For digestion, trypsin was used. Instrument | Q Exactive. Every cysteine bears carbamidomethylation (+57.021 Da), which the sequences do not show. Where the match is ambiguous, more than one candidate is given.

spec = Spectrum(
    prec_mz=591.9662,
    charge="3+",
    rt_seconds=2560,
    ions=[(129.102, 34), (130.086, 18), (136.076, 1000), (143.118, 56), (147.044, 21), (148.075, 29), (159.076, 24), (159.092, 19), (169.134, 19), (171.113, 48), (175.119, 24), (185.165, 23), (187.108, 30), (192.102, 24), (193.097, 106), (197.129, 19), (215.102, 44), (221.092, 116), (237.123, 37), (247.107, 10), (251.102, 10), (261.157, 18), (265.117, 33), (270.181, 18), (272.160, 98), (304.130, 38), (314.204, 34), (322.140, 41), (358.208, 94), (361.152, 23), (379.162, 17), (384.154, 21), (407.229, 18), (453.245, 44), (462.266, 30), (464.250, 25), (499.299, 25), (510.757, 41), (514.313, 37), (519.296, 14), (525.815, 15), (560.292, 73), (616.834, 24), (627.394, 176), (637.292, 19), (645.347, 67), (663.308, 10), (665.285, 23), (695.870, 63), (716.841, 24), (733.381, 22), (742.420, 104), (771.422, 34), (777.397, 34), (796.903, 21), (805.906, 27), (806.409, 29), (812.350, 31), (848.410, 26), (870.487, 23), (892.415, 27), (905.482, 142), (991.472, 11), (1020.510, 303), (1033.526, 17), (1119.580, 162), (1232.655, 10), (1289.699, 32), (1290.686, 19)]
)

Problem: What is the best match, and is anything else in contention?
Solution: YGYTGLVDYDLRPGGK [0.99]

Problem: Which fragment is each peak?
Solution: 129.102: y1-18, 130.086: y1-17, 136.076: immonium Y, 143.118: int(GL-28), 159.076: int(TG), 171.113: int(GL), 187.108: y2-17, 193.097: a2, 215.102: int(VD), 221.092: b2, 237.123: int(YT-28), 247.107: int(YT-18), 261.157: y3, 265.117: int(YT), 270.181: int(GLV), 272.160: int(TGL), 304.130: int(GYT-18), 314.204: y6(2+), 322.140: int(GYT), 358.208: y4, 379.162: int(GYTG), 384.154: b3, 453.245: y8(2+), 464.250: y13(3+), 510.757: y9(2+), 514.313: y5, 560.292: y10(2+), 616.834: y11(2+), 627.394: y6, 637.292: b6-18, 645.347: y12(2+), 695.870: y13(2+), 742.420: y7, 777.397: y14(2+), 796.903: y15-18(2+), 805.906: y15(2+), 806.409: y15(2+) iso1, 905.482: y8, 1020.510: y9, 1119.580: y10, 1232.655: y11, 1289.699: y12